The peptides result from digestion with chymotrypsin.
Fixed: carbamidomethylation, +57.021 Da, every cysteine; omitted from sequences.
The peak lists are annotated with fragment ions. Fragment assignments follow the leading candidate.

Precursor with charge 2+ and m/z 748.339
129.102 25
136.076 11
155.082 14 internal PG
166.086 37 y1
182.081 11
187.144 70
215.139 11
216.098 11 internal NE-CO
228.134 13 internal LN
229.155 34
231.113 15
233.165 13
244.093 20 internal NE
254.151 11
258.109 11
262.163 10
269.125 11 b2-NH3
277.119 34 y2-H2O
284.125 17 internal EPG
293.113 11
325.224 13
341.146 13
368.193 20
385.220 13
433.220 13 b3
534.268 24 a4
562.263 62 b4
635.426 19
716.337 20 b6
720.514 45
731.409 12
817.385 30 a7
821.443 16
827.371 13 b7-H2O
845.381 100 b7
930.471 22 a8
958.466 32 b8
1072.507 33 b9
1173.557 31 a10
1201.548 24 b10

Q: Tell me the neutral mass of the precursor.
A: With 1.00728 as the proton mass, (m/z − 1.00728) × 2 = 1494.663 Da.

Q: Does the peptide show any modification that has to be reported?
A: Modifications to report: none.

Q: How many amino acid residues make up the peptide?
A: The peptide has 12 residues.

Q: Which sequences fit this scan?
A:
1. ERFEPGELNEEF, very high, 99%

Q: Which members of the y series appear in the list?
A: y1.

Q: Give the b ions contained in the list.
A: b3, b4, b6, b7, b8, b9 and b10.

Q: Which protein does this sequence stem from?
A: Uncharacterized protein F23B12.7 (F23B12.7, Q19753), residues 784 to 795.

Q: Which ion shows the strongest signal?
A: m/z 845.381 is identified as b7, representing the first 7 residues (ERFEPGE), charge 1+.